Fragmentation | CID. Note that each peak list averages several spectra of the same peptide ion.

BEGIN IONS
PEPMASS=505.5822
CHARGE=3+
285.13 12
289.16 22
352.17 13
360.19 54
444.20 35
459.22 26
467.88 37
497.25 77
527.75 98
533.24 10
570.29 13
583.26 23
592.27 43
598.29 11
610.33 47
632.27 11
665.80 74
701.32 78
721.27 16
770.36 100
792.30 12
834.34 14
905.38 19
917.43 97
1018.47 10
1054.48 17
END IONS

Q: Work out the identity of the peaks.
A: 289.16 = y3, 360.19 = y4, 497.25 = y5, 610.33 = y6, 770.36 = y7, 917.43 = y8, 459.22 = y8²⁺, 1054.48 = y9, 527.75 = y9²⁺, 592.27 = y10²⁺, 665.80 = y11²⁺, 444.20 = y11³⁺, 701.32 = y12²⁺, 467.88 = y12³⁺, 598.29 = b5, 905.38 = b7, 1018.47 = b8, 583.26 = y10-H2O²⁺, 570.29 = a5, 285.13 = internal HF

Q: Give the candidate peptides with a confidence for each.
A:
* LAFEHFC[Carbamidomethyl]IHAGGR	confident, 99%